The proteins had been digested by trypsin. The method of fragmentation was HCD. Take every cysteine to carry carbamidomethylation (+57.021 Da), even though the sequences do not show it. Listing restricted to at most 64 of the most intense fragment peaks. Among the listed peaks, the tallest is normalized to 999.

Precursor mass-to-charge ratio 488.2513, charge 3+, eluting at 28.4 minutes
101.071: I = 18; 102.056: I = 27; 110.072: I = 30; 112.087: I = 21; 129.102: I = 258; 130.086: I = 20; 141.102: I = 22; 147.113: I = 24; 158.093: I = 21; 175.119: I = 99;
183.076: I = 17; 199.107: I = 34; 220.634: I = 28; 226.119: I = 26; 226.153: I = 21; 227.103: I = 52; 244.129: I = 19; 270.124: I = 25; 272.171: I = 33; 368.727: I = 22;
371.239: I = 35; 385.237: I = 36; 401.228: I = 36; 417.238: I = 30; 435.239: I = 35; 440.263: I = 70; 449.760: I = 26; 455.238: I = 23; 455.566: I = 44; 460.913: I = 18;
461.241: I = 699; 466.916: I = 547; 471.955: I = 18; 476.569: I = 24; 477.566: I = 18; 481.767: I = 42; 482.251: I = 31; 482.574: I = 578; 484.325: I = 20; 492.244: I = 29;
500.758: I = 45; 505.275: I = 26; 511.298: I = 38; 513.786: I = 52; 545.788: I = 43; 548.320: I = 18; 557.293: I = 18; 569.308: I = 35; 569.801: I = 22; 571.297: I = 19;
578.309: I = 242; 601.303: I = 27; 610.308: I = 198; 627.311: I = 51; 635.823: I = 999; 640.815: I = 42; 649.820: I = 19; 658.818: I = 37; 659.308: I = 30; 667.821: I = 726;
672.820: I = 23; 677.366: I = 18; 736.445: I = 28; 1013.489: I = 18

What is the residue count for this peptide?
It contains 11 residues.

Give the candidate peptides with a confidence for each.
KDEQEREILM[Oxidation]R
Chance of being right: 99%

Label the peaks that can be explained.
101.071: imm(Q), 102.056: imm(E), 112.087: imm(R-NH3), 158.093: y1-NH3, 175.119: y1, 226.119: b2-H2O, 227.103: b2-NH3, 244.129: b2, 371.239: y3-CH4SO, 385.237: y6-CH4SO^2, 417.238: y6^2, 435.239: y3, 466.916: prec-CH4SO^3, 482.251: prec-H2O^3, 482.574: prec-NH3^3, 484.325: y4-CH4SO, 513.786: y8-CH4SO^2, 545.788: y8^2, 548.320: y4, 571.297: b9^2, 578.309: y9-CH4SO^2, 601.303: y9-H2O^2, 610.308: y9^2, 635.823: y10-CH4SO^2, 658.818: y10-H2O^2, 659.308: y10-NH3^2, 667.821: y10^2, 677.366: y5

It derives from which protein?
Transcription initiation factor TFIID subunit 4 (TAF4, O00268), residues 958 to 968.